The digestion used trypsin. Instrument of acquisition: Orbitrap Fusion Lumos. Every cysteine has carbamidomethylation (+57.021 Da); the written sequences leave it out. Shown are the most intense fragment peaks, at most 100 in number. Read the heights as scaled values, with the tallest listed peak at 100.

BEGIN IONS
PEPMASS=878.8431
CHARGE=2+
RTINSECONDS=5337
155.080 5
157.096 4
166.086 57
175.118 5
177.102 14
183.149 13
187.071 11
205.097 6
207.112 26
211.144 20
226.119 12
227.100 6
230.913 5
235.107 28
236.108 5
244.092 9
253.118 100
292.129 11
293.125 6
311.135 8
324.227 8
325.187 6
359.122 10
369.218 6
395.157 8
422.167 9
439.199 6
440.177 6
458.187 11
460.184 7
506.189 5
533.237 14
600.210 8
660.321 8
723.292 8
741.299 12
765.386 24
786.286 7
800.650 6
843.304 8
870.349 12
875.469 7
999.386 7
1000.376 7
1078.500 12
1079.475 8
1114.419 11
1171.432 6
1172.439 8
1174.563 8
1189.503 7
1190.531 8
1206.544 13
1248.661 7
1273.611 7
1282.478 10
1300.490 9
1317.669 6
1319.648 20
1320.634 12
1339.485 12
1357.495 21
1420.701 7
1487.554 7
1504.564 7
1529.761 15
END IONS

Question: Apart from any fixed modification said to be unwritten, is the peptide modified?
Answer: The answer is no.

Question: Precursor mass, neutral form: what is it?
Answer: It comes to 1755.672 Da, via (m/z − 1.00728) × 2.

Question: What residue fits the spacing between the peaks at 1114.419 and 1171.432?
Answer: The match is glycine (G): gap 57.013, residue mass 57.021.

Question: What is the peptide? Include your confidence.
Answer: GPSSEGPEEEDGEGFSF
Assignment confidence: almost certain

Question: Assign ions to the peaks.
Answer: 155.080 [b2]; 166.086 [y1]; 177.102 [internal-GF-CO]; 187.071 [internal-EG]; 205.097 [internal-GF]; 227.100 [internal-PE]; 235.107 [y2-H2O]; 244.092 [internal-GEG]; 253.118 [y2]; 292.129 [internal-GFS]; 311.135 [b4-H2O]; 439.199 [y4-H2O]; 440.177 [b5-H2O]; 458.187 [b5]; 600.210 [internal-PEEED]; 723.292 [b8-H2O]; 741.299 [b8]; 870.349 [b9]; 999.386 [b10]; 1114.419 [b11]; 1171.432 [b12]; 1172.439 [b12+i]; 1282.478 [b13-H2O]; 1300.490 [b13]; 1339.485 [b14-H2O]; 1357.495 [b14]; 1504.564 [b15]

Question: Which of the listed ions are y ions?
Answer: y1 and y2.

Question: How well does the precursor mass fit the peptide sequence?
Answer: Calculated m/z: 878.8447; error: -1.8 ppm.

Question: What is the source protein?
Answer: Matrix-remodeling-associated protein 7 (MXRA7, P84157), residues 125 to 141.

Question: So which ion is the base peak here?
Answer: The peak at m/z 253.118 is assigned to y2, which represents the last 2 residues (SF), charge 1+.